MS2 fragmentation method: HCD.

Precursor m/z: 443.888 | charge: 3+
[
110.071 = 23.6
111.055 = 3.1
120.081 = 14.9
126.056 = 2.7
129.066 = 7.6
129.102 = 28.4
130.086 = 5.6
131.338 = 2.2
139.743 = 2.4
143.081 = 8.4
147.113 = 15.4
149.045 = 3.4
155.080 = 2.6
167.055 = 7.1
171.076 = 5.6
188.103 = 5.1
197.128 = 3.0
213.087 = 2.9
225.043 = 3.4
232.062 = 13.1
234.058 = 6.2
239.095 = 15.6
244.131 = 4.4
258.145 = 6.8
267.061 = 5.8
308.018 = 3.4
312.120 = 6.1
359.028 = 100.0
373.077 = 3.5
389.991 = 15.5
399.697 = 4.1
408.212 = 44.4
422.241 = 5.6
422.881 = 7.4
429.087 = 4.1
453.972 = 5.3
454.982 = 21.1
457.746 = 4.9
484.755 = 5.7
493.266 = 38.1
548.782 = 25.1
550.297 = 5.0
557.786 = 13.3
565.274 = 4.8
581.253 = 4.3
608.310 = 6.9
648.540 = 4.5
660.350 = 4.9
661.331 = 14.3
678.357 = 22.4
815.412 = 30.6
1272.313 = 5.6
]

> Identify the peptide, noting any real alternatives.
NTEAVHQQFQK
Est. probability: 0.99

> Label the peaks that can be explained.
- imm(H), 110.07
- imm(F), 120.08
- y(1)-H2O, 129.10
- y(1)-NH3, 130.09
- y(1), 147.11
- a(2), 188.10
- y(2)-NH3, 258.15
- y(6)-NH3(2+), 399.70
- y(6)(2+), 408.21
- y(3), 422.24
- y(7)(2+), 457.75
- y(8)-NH3(2+), 484.76
- y(8)(2+), 493.27
- y(9)-H2O(2+), 548.78
- y(4), 550.30
- y(9)(2+), 557.79
- y(10)(2+), 608.31
- y(5)-NH3, 661.33
- y(5), 678.36
- y(6), 815.41

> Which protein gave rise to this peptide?
Serpin B13 (SERPINB13, Q9UIV8), residues 78 to 88.

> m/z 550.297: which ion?
At m/z 550.297: y(4), corresponding to the last 4 residues (QFQK), charge 1+.

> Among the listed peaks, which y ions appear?
y1, y3, y4, y5, y6, y7, y8, y9 and y10.